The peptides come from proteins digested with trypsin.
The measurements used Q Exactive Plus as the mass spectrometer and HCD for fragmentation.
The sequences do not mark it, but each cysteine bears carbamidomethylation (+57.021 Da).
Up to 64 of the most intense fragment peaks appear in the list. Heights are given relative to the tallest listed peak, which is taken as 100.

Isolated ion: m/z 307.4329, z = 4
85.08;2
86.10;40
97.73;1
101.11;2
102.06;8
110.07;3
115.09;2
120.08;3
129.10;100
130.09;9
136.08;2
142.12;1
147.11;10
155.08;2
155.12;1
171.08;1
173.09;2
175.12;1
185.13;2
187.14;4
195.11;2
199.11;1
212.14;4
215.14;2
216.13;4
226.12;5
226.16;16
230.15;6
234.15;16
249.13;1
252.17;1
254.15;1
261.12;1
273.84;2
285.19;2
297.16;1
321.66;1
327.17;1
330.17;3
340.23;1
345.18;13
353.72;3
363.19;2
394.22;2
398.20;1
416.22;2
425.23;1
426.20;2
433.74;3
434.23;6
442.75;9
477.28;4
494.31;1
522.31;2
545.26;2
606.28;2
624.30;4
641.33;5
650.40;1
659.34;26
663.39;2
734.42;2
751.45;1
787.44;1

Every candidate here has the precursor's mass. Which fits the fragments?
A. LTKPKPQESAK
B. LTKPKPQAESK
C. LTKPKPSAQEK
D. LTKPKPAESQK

LTKPKPQAESK, candidate B. How many b and y ions does each candidate match? 8 for A, 10 for B, 7 for C and 7 for D.

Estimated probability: 99%
Marked peaks: imm. L/I = 86.10, imm. K = 101.11, imm. E = 102.06, y1-H2O = 129.10, y1-NH3 = 130.09, y1 = 147.11, y3-H2O++ = 173.09, a2 = 187.14, int(TK-H2O) = 212.14, b2 = 215.14, y2-H2O = 216.13, int(PQ) = 226.12, int(KP) = 226.16, int(TK) = 230.15, y2 = 234.15, int(PQA) = 297.16, y6-NH3++ = 321.66, y6++ = 330.17, y3-H2O = 345.18, y3 = 363.19, y7++ = 394.22, int(PQAE) = 426.20, y8-H2O++ = 433.74, y4 = 434.23, y8++ = 442.75, int(PKPQA) = 522.31, y5-NH3 = 545.26, y6-H2O = 641.33, y6 = 659.34, y7 = 787.44